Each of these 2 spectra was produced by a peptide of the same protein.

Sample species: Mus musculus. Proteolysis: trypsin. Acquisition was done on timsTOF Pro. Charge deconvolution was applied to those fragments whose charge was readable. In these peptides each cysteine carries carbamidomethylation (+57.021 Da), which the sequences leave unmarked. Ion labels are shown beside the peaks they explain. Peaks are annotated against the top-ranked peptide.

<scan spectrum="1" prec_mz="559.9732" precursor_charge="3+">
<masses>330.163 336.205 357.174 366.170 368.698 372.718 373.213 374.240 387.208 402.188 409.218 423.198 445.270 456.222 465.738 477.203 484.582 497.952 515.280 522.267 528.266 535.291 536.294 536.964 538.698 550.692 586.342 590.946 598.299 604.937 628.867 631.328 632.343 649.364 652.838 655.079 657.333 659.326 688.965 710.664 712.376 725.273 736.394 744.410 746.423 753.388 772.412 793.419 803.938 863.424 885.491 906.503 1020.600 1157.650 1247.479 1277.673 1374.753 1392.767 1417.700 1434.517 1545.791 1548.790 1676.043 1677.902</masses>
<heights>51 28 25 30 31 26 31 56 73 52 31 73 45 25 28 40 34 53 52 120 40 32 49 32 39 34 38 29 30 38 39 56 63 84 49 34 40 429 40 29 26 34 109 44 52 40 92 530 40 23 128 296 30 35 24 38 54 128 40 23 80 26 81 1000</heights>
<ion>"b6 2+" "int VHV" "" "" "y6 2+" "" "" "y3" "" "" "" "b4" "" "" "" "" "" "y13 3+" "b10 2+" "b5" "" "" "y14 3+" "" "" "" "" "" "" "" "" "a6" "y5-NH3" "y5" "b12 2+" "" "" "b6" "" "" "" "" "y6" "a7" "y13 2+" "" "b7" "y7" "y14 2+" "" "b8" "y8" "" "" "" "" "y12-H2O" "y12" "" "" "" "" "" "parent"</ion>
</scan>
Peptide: ADVHVHILGSFQNIK
Confidence: firm
Other contenders: nothing close

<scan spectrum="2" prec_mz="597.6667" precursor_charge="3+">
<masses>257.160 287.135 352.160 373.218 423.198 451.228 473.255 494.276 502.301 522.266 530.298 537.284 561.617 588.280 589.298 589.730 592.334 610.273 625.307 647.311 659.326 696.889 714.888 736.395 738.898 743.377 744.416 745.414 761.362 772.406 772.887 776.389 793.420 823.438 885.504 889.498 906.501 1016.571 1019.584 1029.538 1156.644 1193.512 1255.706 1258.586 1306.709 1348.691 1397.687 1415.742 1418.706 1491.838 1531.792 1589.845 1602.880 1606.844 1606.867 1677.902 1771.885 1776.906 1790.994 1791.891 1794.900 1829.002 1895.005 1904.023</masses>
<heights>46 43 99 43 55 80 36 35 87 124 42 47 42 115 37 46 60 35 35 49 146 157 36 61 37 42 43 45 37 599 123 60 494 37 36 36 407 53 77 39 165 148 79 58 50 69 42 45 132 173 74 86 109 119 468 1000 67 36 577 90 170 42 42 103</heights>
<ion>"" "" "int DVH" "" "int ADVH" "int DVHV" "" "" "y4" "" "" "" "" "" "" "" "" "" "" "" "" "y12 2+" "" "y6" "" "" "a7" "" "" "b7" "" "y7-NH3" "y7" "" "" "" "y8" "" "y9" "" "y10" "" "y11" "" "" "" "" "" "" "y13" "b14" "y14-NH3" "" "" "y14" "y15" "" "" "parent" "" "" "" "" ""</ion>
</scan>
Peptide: LADVHVHILGSFQNIK
Confidence: firm
Other contenders: nothing close

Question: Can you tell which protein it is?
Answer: RNA-binding protein PNO1 (Pno1, Q9CPS7).

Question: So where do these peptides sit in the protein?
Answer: LADVHVHILGSFQNIK (200-215), ADVHVHILGSFQNIK (201-215).

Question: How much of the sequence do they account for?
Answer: 6% coverage, from 16 of 248 residues.